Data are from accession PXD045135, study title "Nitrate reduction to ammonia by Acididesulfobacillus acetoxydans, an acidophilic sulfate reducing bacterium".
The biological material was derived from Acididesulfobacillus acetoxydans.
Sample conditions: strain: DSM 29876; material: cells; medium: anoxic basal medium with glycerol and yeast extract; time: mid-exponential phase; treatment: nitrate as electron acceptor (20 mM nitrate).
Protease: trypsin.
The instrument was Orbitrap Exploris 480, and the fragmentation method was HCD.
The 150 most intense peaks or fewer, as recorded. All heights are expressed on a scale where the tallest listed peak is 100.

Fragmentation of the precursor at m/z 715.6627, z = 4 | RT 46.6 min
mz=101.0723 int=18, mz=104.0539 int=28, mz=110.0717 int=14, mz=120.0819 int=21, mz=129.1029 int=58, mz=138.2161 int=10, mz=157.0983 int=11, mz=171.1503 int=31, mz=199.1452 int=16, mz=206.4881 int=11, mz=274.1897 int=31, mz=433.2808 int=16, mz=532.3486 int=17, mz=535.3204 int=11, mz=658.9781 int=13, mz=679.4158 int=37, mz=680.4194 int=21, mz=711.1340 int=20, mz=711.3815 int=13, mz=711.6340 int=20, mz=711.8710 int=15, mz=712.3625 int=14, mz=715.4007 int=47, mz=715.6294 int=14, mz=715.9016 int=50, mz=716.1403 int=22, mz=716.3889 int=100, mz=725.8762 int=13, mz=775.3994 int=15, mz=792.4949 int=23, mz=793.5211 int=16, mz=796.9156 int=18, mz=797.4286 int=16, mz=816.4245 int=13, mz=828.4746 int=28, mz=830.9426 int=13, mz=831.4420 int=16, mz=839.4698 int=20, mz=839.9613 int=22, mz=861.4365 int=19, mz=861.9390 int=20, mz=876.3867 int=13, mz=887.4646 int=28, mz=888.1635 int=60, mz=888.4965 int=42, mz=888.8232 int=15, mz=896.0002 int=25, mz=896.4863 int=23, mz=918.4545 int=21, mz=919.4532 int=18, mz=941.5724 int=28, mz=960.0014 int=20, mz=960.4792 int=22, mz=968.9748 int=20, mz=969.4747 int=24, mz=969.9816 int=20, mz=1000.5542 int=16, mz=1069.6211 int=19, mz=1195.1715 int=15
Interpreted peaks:
y2: 274.1897
a2: 171.1503
b8: 828.4746
b9: 941.5724
y8: 887.4646
y16^2+: 896.0002
y15^2+: 839.4698
b10: 1069.6211
imm. Q: 101.0723
b2: 199.1452
y15-NH3^2+ M+1: 831.4420
y9: 1000.5542
imm. H: 110.0717
y15-NH3^2+: 830.9426
y7: 816.4245
b10^2+: 535.3204
Hits:
#1 VVAARPYAIQLQEVLAHLAQAEVDVR	probable
Molecular formula: C128H211N37O37; Backbone bonds with an ion: 9 of 25; Protein: ATP synthase gamma chain (atpG, A0A8S0XUT9); Position in protein: 39-64; Protein's organism: Acididesulfobacillus acetoxydans; Observed mass: 2858.622 Da; Residues the ladder does not order: A3-A8, Q12-H17, Q20-D24, V25-R26